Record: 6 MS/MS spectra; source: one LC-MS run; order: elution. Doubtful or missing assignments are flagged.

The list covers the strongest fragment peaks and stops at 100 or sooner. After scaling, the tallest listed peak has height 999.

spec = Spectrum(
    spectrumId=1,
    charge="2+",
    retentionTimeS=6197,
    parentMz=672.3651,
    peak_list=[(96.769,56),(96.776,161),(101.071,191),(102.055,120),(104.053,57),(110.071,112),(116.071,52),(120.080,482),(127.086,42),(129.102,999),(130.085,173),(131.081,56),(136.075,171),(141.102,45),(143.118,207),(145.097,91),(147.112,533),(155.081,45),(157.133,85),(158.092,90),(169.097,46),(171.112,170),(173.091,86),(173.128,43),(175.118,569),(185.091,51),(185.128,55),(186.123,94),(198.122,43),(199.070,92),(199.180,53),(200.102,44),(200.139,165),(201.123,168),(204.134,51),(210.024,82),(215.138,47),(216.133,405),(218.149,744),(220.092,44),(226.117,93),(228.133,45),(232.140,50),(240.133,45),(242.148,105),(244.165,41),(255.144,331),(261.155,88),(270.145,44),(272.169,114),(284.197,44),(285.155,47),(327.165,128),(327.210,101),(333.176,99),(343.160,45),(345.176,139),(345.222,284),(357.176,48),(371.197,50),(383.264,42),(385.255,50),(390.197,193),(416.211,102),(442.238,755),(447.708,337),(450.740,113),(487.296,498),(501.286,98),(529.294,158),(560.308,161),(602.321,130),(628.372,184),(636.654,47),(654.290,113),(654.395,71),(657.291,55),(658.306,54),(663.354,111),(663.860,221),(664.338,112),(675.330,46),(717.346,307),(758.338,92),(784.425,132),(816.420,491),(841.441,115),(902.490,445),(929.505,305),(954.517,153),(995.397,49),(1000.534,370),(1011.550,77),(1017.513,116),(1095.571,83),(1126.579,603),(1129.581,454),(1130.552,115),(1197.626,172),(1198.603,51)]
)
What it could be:
1) AVRN(deam)ATGLGLGDAK (confidence 0.99)
Modifications: deamidation on N4 | Calculated mass: 1342.7205 Da | Bond coverage: 9 of 13
Peak identities: 129.102 [y1-H2O], 130.085 [y1-NH3], 143.118 [a2], 147.112 [y1], 171.112 [b2], 200.139 [y2-H2O], 201.123 [y2-NH3], 218.149 [y2], 228.133 [int GLG], 284.197 [int LGL], 327.210 [b3], 333.176 [y3], 343.160 [int GLGD], 357.176 [int LGDA], 390.197 [y4], 442.238 [b4], 560.308 [y6], 663.354 [p-H2O++], 663.860 [p-NH3++], 784.425 [b8], 841.441 [b9], 902.490 [y10], 1011.550 [b11], 1017.513 [y11], 1126.579 [b12], 1197.626 [b13]

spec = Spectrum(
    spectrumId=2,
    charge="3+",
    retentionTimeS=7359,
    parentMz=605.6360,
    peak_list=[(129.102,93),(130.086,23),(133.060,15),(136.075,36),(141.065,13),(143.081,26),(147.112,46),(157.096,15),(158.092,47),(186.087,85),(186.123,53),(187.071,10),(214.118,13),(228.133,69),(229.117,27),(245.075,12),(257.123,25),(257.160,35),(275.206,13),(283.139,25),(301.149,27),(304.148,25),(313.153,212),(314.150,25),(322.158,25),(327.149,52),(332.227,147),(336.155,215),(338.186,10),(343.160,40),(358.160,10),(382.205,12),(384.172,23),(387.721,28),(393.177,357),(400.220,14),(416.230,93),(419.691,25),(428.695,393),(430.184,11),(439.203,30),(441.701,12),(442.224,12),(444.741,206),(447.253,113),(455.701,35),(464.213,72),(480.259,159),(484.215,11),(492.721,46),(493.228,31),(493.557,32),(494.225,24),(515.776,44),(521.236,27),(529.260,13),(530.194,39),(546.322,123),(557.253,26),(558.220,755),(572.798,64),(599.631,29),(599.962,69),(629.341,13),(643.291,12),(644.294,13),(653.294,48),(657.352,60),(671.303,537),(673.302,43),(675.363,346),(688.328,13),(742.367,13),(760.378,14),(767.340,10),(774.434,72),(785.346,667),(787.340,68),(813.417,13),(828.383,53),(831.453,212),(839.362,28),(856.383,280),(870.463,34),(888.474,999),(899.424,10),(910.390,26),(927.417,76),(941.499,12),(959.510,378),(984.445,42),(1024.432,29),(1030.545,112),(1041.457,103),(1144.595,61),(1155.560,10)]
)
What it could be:
1) M(ox)AIDE(-h2o)INAAGGVEVDGKK (confidence 0.45)
2) M(ox)AID(-h2o)EINAAGGVEVDGKK (confidence 0.45)
Positional isomers that this scan does not fully resolve.
Peak identities under the best match: 129.102 [y1-H2O], 130.086 [y1-NH3], 143.081 [int AA], 147.112 [y1], 157.096 [int GV], 158.092 [int NA-CO], 186.087 [int NA], 186.123 [int GK], 214.118 [int GGV], 228.133 [int IN], 229.117 [int ID], 257.123 [int NAA], 275.206 [y2], 301.149 [int DGK], 314.150 [b3-H2O], 332.227 [y3], 338.186 [y6++], 343.160 [int GGVE], 387.721 [y7++], 400.220 [int VDGK], 416.230 [y8++], 444.741 [y9++], 447.253 [y4], 480.259 [y10++], 494.225 [b5-CH4SO], 515.776 [y11++], 546.322 [y5], 558.220 [b5], 572.798 [y12++], 599.631 [p-H2O+++], 599.962 [p-NH3+++], 629.341 [y13++], 653.294 [b6-H2O], 657.352 [y6-H2O], 671.303 [b6], 675.363 [y6], 742.367 [y15++], 767.340 [b7-H2O], 774.434 [y7], 785.346 [b7], 828.383 [a8], 831.453 [y8], 839.362 [b8-NH3], 856.383 [b8], 870.463 [y9-H2O], 888.474 [y9], 899.424 [a9], 910.390 [b9-NH3], 927.417 [b9], 941.499 [y10-H2O], 959.510 [y10], 984.445 [b10], 1024.432 [b11-NH3], 1030.545 [y11], 1041.457 [b11], 1144.595 [y12]

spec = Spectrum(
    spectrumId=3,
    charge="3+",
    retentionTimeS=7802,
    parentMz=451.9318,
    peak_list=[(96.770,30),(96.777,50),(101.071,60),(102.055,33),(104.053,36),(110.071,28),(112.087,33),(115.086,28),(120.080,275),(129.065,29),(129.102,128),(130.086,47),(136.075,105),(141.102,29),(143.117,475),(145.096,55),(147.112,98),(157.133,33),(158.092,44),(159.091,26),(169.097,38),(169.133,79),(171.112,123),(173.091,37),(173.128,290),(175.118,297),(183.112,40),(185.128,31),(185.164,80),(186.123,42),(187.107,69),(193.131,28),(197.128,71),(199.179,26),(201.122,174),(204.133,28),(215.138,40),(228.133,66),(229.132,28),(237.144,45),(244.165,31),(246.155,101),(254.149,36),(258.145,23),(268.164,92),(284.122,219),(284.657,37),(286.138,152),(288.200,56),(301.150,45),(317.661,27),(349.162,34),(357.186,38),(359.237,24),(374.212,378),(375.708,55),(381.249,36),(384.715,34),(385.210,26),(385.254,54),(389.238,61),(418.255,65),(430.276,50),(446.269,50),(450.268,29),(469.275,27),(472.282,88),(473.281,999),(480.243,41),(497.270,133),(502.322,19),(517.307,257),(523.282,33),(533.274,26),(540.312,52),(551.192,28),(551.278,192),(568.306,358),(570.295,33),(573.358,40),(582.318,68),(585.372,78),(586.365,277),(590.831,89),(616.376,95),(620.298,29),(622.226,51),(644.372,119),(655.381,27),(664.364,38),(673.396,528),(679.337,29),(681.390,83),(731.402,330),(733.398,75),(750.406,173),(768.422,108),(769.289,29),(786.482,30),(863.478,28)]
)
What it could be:
1) (cam)-DKPVALSIVQAR (confidence 0.35)
2) DK(cam)PVALSIVQAR (confidence 0.30)
3) D(cam)KPVALSIVQAR (confidence 0.05)
4) anything else (confidence 0.30)
Positional isomers that this scan does not fully resolve.
Peak identities under the best match: 101.071 [immonium Q], 112.087 [immonium R-NH3], 143.117 [int VA-CO], 157.133 [int AL-CO], 158.092 [y1-NH3], 169.133 [int PV-CO], 171.112 [int VA], 173.128 [int LS-CO], 175.118 [y1], 183.112 [int LS-H2O], 185.128 [int AL], 197.128 [int PV], 201.122 [int LS], 228.133 [int VQ], 229.132 [y2-NH3], 237.144 [y4++], 246.155 [y2], 268.164 [int PVA], 284.122 [b2-NH3], 284.657 [b5++], 301.150 [b2], 357.186 [y3-NH3], 374.212 [y3], 375.708 [b7-H2O++], 381.249 [int PVAL], 384.715 [b7++], 469.275 [a4], 473.281 [y4], 480.243 [b4-NH3], 497.270 [b4], 540.312 [a5], 551.278 [b5-NH3], 568.306 [b5], 586.365 [y5], 655.381 [y6-H2O], 664.364 [b6-NH3], 673.396 [y6], 681.390 [b6], 750.406 [b7-H2O], 768.422 [b7], 786.482 [y7]

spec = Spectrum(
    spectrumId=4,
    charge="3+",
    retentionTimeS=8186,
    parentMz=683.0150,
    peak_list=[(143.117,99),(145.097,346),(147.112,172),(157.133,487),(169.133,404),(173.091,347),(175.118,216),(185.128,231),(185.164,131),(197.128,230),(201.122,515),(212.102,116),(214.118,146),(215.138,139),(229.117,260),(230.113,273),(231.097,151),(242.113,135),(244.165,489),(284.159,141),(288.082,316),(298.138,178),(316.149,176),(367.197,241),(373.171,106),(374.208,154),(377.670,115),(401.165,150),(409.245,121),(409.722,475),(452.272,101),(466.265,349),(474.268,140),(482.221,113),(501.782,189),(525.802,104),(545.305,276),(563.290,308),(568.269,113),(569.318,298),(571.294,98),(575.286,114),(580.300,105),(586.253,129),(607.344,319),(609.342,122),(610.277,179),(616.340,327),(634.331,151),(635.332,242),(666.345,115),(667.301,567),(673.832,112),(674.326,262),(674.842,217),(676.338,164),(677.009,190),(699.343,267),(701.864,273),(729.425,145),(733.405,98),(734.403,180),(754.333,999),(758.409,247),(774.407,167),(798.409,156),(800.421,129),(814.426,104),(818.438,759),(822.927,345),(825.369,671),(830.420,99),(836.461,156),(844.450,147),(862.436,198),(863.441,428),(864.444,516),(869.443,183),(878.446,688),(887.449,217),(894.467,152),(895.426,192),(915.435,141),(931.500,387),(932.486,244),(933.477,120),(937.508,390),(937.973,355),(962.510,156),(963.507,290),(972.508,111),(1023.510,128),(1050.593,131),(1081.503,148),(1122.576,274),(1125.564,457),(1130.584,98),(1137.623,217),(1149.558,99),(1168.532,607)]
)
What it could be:
1) TATEELSK(cam)AQSDLAAAQQK (confidence 0.70)
2) anything else (confidence 0.30)
Peak identities: 145.097 [a2], 147.112 [y1], 173.091 [b2], 474.268 [y4], 545.305 [y5], 616.340 [y6], 677.009 [p-H2O+++], 701.864 [y13++], 729.425 [y7], 758.409 [y14++], 814.426 [y15-NH3++], 822.927 [y15++], 844.450 [y8], 878.446 [y16-H2O++], 887.449 [y16++], 937.973 [y17++], 1130.584 [y11]

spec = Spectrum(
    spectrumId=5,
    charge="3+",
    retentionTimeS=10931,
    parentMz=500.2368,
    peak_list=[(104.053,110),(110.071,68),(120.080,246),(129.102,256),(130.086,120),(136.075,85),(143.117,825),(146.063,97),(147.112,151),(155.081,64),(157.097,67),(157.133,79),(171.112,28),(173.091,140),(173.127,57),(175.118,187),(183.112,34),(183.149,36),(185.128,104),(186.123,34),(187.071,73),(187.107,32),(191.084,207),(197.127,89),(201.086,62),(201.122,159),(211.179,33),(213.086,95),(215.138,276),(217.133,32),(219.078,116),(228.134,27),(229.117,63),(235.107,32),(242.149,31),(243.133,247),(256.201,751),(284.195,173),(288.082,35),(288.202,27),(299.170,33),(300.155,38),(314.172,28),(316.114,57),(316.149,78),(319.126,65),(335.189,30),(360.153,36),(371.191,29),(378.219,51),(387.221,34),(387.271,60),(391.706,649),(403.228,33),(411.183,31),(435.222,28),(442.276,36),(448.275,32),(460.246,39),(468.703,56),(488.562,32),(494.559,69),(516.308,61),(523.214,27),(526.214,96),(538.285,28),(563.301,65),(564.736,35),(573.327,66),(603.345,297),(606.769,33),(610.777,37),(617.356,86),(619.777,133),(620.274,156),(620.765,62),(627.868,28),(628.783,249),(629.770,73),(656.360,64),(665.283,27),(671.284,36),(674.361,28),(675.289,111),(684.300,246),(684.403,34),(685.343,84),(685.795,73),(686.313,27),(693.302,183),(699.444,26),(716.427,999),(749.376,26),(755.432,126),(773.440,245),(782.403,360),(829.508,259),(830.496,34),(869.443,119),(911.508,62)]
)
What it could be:
1) LEIQDIADDISTK, carrying a calcium ion in place of two protons (+37.947 Da) at an undetermined site (confidence 0.90)
Peak identities: 129.102 [y1-H2O], 130.086 [y1-NH3], 147.112 [y1], 215.138 [a2], 243.133 [b2], 335.189 [y3], 448.275 [y4], 494.559 [p-NH3+++], 563.301 [y5], 619.777 [y11-H2O++], 620.274 [y11-NH3++], 628.783 [y11++], 684.300 [y12-H2O++], 693.302 [y12++]

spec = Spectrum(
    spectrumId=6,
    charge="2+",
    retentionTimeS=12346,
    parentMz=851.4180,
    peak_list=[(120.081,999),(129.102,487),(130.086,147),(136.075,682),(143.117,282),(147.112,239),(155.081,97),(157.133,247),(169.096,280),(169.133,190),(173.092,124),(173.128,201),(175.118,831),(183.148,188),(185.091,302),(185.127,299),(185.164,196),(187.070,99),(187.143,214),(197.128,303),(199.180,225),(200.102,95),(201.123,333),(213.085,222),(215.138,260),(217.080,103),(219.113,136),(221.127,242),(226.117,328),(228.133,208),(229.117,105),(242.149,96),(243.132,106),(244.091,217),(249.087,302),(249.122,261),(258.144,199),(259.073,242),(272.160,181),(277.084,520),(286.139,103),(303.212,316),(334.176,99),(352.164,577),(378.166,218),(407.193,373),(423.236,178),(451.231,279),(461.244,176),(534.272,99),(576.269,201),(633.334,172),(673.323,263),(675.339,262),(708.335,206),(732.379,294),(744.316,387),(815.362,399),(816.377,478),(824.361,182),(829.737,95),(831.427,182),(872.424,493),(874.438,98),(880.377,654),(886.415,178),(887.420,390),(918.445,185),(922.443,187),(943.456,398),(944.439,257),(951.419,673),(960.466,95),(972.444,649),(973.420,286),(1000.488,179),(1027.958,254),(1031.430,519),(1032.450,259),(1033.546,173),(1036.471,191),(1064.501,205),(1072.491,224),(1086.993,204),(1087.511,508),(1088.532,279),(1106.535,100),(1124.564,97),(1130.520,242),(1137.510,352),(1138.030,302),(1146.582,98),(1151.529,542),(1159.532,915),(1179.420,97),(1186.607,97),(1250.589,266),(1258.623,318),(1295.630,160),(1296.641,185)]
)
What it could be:
1) GFFVVSLAGDSALM(ox)DR picked at isotope +1 (confidence 0.99)
Modifications: oxidation on M14 | Calculated mass: 1699.8240 Da | Bond coverage: 8 of 15
Peak identities: 120.081 [immonium F], 175.118 [y1], 242.149 [int LAG], 244.091 [int AGD], 272.160 [int SLA], 352.164 [b3], 423.236 [a4], 451.231 [b4], 576.269 [y11++], 675.339 [y13++], 708.335 [y6], 816.377 [y8-CH4SO], 880.377 [y8], 887.420 [y9-CH4SO], 951.419 [y9], 1064.501 [y10], 1151.529 [y11], 1186.607 [y12-CH4SO], 1250.589 [y12]

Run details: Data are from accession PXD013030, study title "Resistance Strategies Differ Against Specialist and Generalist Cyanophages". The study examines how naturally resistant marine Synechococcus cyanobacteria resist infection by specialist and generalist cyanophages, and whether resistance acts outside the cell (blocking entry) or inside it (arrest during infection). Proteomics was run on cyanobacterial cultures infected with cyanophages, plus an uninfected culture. Digestion of the proteins employed trypsin. Note that the data were acquired on Q Exactive with HCD fragmentation.